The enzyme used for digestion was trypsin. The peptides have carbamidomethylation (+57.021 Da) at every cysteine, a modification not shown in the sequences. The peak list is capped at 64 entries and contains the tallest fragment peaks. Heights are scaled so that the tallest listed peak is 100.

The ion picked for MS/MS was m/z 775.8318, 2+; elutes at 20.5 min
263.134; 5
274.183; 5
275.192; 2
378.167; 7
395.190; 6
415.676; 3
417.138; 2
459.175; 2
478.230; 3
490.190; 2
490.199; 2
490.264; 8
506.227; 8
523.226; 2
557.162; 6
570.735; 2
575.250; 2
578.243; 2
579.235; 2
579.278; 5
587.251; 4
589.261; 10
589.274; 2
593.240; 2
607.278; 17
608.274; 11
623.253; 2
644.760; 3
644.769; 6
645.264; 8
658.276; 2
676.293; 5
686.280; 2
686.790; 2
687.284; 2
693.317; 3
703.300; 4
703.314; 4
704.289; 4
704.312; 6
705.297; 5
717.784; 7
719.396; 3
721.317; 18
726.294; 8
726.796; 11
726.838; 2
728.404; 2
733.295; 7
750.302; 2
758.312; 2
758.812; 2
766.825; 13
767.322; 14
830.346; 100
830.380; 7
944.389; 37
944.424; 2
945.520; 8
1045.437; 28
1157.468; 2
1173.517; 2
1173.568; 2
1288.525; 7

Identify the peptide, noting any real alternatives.
VYDQTNPY[Phospho]TDVR, probability 99%

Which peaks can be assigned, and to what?
y6 830.346, y7 944.389, y8 1045.437, b6 721.317, b5 607.278, parent-NH3++ 767.322, parent-H2O++ 766.825, y11++ M+1 726.796, b5-H2O 589.261, b4 506.227, y4 490.264, y11++ 726.294, y5 733.295, y10 1288.525, b3 378.167, y11-NH3++ 717.784, int. PY[Phospho]TD 557.162, a5 579.278, y2 274.183, y9++ 587.251, b6-NH3 704.289, b6-H2O 703.300, y10++ 644.760, a4 478.230, y6++ 415.676, a6 693.317, y9-H2O++ 578.243, y8++ 523.226, parent-H3PO4++ 726.838

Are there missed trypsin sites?
None present.